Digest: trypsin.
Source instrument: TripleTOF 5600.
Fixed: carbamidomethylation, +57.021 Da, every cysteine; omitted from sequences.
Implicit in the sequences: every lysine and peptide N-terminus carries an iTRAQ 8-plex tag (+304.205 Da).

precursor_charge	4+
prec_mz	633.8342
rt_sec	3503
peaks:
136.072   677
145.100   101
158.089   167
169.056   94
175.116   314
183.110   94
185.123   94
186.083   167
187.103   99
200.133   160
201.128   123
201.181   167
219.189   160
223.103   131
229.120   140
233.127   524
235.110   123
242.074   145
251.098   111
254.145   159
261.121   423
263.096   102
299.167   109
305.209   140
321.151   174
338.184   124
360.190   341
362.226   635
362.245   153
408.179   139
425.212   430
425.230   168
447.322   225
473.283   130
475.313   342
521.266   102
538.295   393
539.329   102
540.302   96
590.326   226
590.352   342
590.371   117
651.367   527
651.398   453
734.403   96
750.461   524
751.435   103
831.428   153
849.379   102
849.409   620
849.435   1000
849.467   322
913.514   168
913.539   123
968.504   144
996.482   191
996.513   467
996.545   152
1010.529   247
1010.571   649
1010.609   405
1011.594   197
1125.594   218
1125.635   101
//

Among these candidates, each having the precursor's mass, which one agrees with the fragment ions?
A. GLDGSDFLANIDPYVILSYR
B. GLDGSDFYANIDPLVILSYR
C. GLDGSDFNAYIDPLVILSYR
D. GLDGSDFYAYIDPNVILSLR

Answer: A, GLDGSDFLANIDPYVILSYR. b and y ions matched in the spectrum: 13 for A, 10 for B, 10 for C and 6 for D.

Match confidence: 99%
Peak identities: [(175.116, "y1"), (338.184, "y2"), (425.212, "y3"), (538.295, "y4"), (750.461, "y6"), (913.514, "y7"), (1010.571, "y8"), (1125.594, "y9"), (475.313, "b2"), (590.352, "b3"), (734.403, "b5"), (849.435, "b6"), (996.482, "b7"), (321.151, "y2-NH3"), (521.266, "y4-NH3"), (831.428, "b6-H2O"), (447.322, "a2"), (968.504, "a7"), (360.190, "internal PYV")]